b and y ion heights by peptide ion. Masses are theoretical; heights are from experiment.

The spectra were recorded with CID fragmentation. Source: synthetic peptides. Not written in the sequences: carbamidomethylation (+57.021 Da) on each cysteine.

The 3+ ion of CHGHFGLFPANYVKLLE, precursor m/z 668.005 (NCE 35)
251.665 1 y4++
261.145 5 y2+
298.097 2 b2+
301.200 1 y5++
320.126 1 b5++
348.637 4 b6++
355.118 7 b3+
374.229 3 y3+
382.731 1 y6++
405.179 23 b7++
439.753 1 y7++
475.271 1 y8++
478.713 65 b8++
492.177 3 b4+
502.324 9 y4+
523.798 100 y9++
527.240 18 b9++
562.758 32 b10++
597.332 28 y10++
601.392 22 y5+
619.780 50 b11++
639.246 4 b5+
653.874 3 y11++
682.385 1 y12++
696.267 2 b6+
701.311 14 b12++
750.846 29 b13++
755.919 2 y13++
764.455 11 y6+
809.351 20 b7+
814.893 7 b14++
871.435 39 b15++
878.498 25 y7+
921.489 1 y16++
949.535 8 y8+
956.420 73 b8+
1046.588 47 y9+
1124.509 2 b10+
1193.656 2 y10+
1238.552 3 b11+
1363.762 1 y12+

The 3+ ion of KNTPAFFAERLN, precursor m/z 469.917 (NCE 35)
133.061 1 y1+
221.126 1 b4++
243.145 2 b2+
246.145 5 y2+
256.645 1 b5++
266.148 1 y4++
301.666 26 y5++
330.179 8 b6++
344.193 5 b3+
375.201 50 y6++
402.246 13 y3+
403.713 69 b7++
439.232 75 b8++
441.246 3 b4+
448.735 10 y7++
484.253 1 y8++
503.753 10 b9++
512.283 19 b5+
531.289 71 y4+
581.804 32 b10++
583.304 1 y10++
602.326 75 y5+
638.346 100 b11++
640.325 2 y11++
659.351 58 b6+
749.394 16 y6+
806.420 18 b7+
877.457 1 b8+
896.462 1 y7+

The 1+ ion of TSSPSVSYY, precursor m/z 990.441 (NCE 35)
276.119 1 b3+
345.145 2 y2+
373.172 1 b4+
432.177 1 y3+
460.204 2 b5+
531.245 4 y4+
559.272 19 b6+
618.277 1 y5+
646.304 8 b7+
715.330 100 y6+
802.362 37 y7+
809.368 26 b8+
889.394 1 y8+

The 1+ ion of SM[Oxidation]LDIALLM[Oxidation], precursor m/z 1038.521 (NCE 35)
348.159 1 b3+
392.221 1 y3+
463.186 11 b4+
463.258 11 y4+
576.270 8 b5+
576.343 8 y5+
647.307 18 b6+
691.370 2 y6+
760.391 59 b7+
804.454 3 y7+
873.475 100 b8+
951.489 1 y8+